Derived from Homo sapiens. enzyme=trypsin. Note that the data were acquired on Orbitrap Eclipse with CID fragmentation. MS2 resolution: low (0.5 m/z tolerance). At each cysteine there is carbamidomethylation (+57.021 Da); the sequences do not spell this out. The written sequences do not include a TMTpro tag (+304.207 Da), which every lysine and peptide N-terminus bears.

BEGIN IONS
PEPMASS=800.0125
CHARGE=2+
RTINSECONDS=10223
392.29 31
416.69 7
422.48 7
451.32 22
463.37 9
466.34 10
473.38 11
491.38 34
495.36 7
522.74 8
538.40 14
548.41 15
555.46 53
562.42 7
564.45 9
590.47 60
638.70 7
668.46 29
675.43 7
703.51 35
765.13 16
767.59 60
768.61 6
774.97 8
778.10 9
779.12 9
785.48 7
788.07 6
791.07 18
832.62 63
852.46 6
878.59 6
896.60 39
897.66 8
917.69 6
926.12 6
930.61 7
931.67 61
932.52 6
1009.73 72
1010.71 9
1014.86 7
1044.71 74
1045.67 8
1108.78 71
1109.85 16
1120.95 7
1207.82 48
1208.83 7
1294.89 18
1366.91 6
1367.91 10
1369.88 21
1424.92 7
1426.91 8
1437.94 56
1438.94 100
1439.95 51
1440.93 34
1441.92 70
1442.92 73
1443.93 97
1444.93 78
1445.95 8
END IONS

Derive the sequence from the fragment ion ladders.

The 2+ precursor ion, m/z 800.0125, has neutral mass 1598.010 Da.

Series: y; read from: C-terminus; start: water plus a proton (19.018):
y? 555.46: +536.44 = residues not identified by this step
y? 668.46: +113.00 = L/I
y? 767.59: +99.13 = V
y? 896.60: +129.01 = E
y? 1009.73: +113.13 = L/I
y? 1108.78: +99.05 = V
y? 1207.82: +99.04 = V
Remaining mass between the last y ion and MH+: 391.20 = S with the terminal +304.21

Stepping through the b ions from the N-terminus, beginning from a proton (1.007):
b1 392.29: +391.28 = S with the terminal +304.21
b2 491.38: +99.09 = V
b3 590.47: +99.09 = V
b4 703.51: +113.04 = L/I
b5 832.62: +129.11 = E
b6 931.67: +99.05 = V
b7 1044.71: +113.04 = L/I
b? 1367.91: +323.20 = a gap (could be C(+57.02) + Y, or H + W, in either order)
b? 1424.92: +57.01 = G
Last b -> MH+ - H2O (whole peptide): 156.09 = R

These steps get as far as SVVLEVL[323.20 Da]GR, leaving the gaps open. Any L could be I.

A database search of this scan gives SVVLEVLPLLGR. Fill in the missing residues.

- PLL: calculated 323.221, observed 323.20
Its calculated mass is 1598.009 Da, and the precursor gives 1598.010.

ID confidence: 99%
Matched peaks: 392.29 = b1+; 463.37 = a2+; 473.38 = b2-H2O+; 491.38 = b2+; 538.40 = y5-NH3+; 555.46 = y5+; 562.42 = a3+; 590.47 = b3+; 668.46 = y6+; 703.51 = b4+; 767.59 = y7+; 768.61 = y7+ M+1; 791.07 = parent-H2O++; 832.62 = b5+; 878.59 = y8-H2O+; 896.60 = y8+; 897.66 = y8+ M+1; 931.67 = b6+; 932.52 = b6+ M+1; 1009.73 = y9+; 1010.71 = y9+ M+1; 1044.71 = b7+; 1045.67 = b7+ M+1; 1108.78 = y10+; 1109.85 = y10+ M+1; 1207.82 = y11+; 1208.83 = y11+ M+1; 1367.91 = b10+; 1424.92 = b11+